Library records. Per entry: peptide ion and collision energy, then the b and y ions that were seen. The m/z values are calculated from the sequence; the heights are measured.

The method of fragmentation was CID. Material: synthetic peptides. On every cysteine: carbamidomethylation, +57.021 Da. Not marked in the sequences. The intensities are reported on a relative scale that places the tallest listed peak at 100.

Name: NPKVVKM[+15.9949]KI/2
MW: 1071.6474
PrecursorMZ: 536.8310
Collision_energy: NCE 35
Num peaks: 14
212.103 5 b_2
260.197 8 y_2
333.719 5 b_6++
340.198 12 b_3
407.232 15 y_3
431.283 76 y_7++
439.266 26 b_4
471.284 100 b_8++
479.810 48 y_8++
634.396 17 y_5
666.430 5 b_6
733.464 15 y_6
813.465 6 b_7
861.559 6 y_7

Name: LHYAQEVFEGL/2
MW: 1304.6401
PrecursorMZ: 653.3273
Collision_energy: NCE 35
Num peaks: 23
189.123 4 y_2
251.150 2 b_2
318.166 9 y_3
371.680 2 b_6++
414.214 4 b_3
421.214 4 b_7++
465.234 43 y_4
485.251 7 b_4
494.748 9 b_8++
559.269 31 b_9++
564.303 16 y_5
587.780 96 b_10++
596.785 13 y_10++
613.309 16 b_5
693.345 8 y_6
742.352 18 b_6
821.404 5 y_7
841.420 100 b_7
892.441 3 y_8
988.489 48 b_8
1055.504 2 y_9
1117.531 40 b_9
1174.553 9 b_10

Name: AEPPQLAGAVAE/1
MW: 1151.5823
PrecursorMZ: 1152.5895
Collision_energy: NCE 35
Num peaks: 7
636.335 3 b_6
707.372 9 b_7
764.394 3 b_8
835.431 18 b_9
934.499 62 b_10
952.510 100 y_10
1005.536 34 b_11

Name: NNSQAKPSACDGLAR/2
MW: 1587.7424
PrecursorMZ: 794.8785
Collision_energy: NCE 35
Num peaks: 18
316.125 2 b_3
416.262 17 y_4
444.184 2 b_4
515.221 11 b_5
531.289 1 y_5
537.772 1 y_10++
643.316 3 b_6
680.836 7 y_13++
691.319 2 y_6
737.857 4 y_14++
740.369 2 b_7
762.356 5 y_7
849.388 2 y_8
946.441 100 y_9
1074.536 12 y_10
1145.573 10 y_11
1173.495 12 b_11
1273.632 1 y_12

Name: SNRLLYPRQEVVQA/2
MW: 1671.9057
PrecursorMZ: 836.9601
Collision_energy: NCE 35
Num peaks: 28
317.182 2 y_3
358.183 11 b_3
415.230 1 y_7++
463.756 2 y_8++
471.267 5 b_4
500.788 8 b_8++
545.293 1 y_5
564.817 4 b_9++
584.352 18 b_5
601.830 3 y_10++
629.339 53 b_10++
658.372 12 y_11++
673.352 6 y_6
678.873 20 b_11++
728.407 35 b_12++
736.423 19 y_12++
747.415 93 b_6
792.436 100 b_13++
793.444 42 y_13++
829.453 15 y_7
844.468 1 b_7
926.505 47 y_8
1000.569 8 b_8
1089.569 29 y_9
1128.627 2 b_9
1202.653 13 y_10
1315.737 26 y_11
1455.807 4 b_12

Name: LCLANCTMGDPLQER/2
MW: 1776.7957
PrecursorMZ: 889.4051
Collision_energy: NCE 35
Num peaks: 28
274.122 4 b_2
304.162 4 y_2
387.206 7 b_3
432.220 12 y_3
458.243 6 b_4
545.304 2 y_4
572.286 8 b_5
603.766 1 y_10++
642.357 100 y_5
660.787 3 y_11++
732.317 6 b_6
752.848 23 y_13++
757.384 17 y_6
814.405 56 y_7
832.863 7 y_14++
833.364 7 b_7
945.446 26 y_8
964.405 11 b_8
1021.426 4 b_9
1046.494 31 y_9
1136.453 55 b_10
1206.524 24 y_10
1320.567 36 y_11
1346.590 12 b_12
1391.604 20 y_12
1474.649 8 b_13
1504.688 10 y_13
1603.691 6 b_14

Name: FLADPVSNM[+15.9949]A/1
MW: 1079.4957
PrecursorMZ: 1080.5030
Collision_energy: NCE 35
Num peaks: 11
438.165 10 y_4
447.224 4 b_4
537.234 1 y_5
544.277 2 b_5
634.286 100 y_6
643.345 40 b_6
730.377 17 b_7
749.313 27 y_7
820.351 10 y_8
844.420 17 b_8
991.455 48 b_9